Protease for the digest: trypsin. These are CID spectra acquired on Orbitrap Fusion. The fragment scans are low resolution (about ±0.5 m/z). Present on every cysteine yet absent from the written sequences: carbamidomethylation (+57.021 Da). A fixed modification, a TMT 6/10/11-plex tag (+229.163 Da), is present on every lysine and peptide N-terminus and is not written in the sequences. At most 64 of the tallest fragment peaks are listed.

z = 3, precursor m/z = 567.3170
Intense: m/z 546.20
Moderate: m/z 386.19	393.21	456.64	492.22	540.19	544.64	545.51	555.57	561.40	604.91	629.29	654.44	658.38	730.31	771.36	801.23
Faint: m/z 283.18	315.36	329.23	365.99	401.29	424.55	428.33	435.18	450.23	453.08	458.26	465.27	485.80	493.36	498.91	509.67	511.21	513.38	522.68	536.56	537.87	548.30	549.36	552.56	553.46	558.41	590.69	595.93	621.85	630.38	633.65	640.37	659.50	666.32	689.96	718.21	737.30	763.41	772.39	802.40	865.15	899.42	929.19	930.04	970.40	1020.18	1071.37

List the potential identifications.
LDSLIQATHVAM[Oxidation]R, 99%

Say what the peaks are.
393.21 [y(3)]; 492.22 [y(4)]; 629.29 [y(5)]; 730.31 [y(6)]; 401.29 [y(7)++]; 465.27 [y(8)++]; 458.26 [b(2)]; 658.38 [b(4)]; 771.36 [b(5)]; 899.42 [b(6)]; 450.23 [b(6)++]; 485.80 [b(7)++]; 604.91 [b(9)++]; 654.44 [b(10)++]; 689.96 [b(11)++]; 763.41 [b(12)++]; 640.37 [b(4)-H2O]; 561.40 [p-H2O+++]; 493.36 [y(4) isotope]; 659.50 [b(4) isotope]; 772.39 [b(5) isotope]

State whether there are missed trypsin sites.
No missed cleavages.

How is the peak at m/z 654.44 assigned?
Identity of m/z 654.44: b(10)++ - the first 10 residues (LDSLIQATHV), charge 2+.

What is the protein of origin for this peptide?
Tectonic-2 (TCTN2, Q96GX1), residues 509 to 521.